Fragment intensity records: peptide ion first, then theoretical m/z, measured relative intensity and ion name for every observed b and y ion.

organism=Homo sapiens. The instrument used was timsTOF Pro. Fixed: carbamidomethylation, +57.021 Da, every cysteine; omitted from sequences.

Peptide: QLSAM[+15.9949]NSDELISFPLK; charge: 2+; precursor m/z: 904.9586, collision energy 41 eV
242.150/18 (b2)
260.197/22 (y2)
329.182/11 (b3)
357.250/66 (y3)
400.219/7 (b4)
504.318/27 (y4)
547.254/37 (b5)
591.350/100 (y5)
661.297/24 (b6)
704.434/69 (y6)
748.329/30 (b7)
817.518/14 (y7)
863.356/24 (b8)
946.561/21 (y8)
992.399/16 (b9)
1061.588/12 (y9)
1105.483/26 (b10)
1148.620/15 (y10)
1262.663/12 (y11)
1305.599/6 (b12)
1480.735/11 (y13)

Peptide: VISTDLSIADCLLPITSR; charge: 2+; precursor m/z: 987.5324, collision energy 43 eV
262.151/22 (y2)
300.192/33 (b3)
363.199/31 (y3)
401.239/20 (b4)
476.283/26 (y4)
516.266/38 (b5)
573.336/100 (y5)
629.350/13 (b6)
686.420/25 (y6)
716.383/20 (b7)
799.504/19 (y7)
829.467/18 (b8)
959.534/8 (y8)
1015.531/15 (b10)
1074.561/20 (y9)
1145.598/37 (y10)
1175.561/23 (b11)
1258.682/6 (y11)
1288.645/10 (b12)
1345.714/27 (y12)
1458.798/32 (y13)
1674.873/21 (y15)

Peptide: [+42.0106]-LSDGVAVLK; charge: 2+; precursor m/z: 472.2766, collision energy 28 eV
243.134/19 (b2)
260.197/14 (y2)
358.161/22 (b3)
359.265/10 (y3)
415.182/46 (b4)
430.302/45 (y4)
514.251/36 (b5)
529.371/18 (y5)
585.288/32 (b6)
586.392/100 (y6)
701.419/78 (y7)
788.451/71 (y8)

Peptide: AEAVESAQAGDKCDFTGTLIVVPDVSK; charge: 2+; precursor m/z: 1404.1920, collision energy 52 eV
333.213/82 (y3)
371.193/81 (b4)
545.293/100 (y5)
644.361/40 (y6)
743.430/55 (y7)
856.514/63 (y8)

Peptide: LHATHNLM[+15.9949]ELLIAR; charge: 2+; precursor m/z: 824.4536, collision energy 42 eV
246.156/37 (y2)
251.150/32 (b2)
322.187/56 (b3)
359.240/63 (y3)
423.235/100 (b4)
472.324/50 (y4)
560.294/8 (b5)
585.408/32 (y5)
674.337/8 (b6)
714.451/24 (y6)
787.421/34 (b7)
861.486/17 (y7)
934.456/34 (b8)
974.570/18 (y8)
1063.499/8 (b9)
1088.613/27 (y9)
1225.672/17 (y10)
1326.720/9 (y11)
1397.757/36 (y12)

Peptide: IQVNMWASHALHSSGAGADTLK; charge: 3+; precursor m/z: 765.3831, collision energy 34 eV
242.150/75 (b2)
260.197/28 (y2)
341.218/56 (b3)
361.245/73 (y3)
455.261/20 (b4)
476.271/85 (y4)
522.259/97 (y11++)
547.309/13 (y5)
569.777/65 (b10++)
586.302/38 (b5)
604.330/31 (y6)
614.320/53 (y13++)
626.319/37 (b11++)
675.367/34 (y7)
682.849/50 (y14++)
694.848/50 (b12++)
726.365/49 (y15++)
732.389/87 (y8)
761.884/30 (y16++)
772.381/18 (b6)
819.421/28 (y9)
843.418/16 (b7)
854.924/41 (y17++)
906.453/31 (y10)
909.939/39 (b18++)
920.444/25 (y18++)
967.452/75 (b19++)
977.465/100 (y19++)
1017.976/25 (b20++)
1027.000/39 (y20++)
1043.512/30 (y11)
1074.518/53 (b21++)
1091.029/41 (y21++)
1138.546/9 (b10)
1156.596/9 (y12)
1227.633/32 (y13)
1522.761/29 (y16)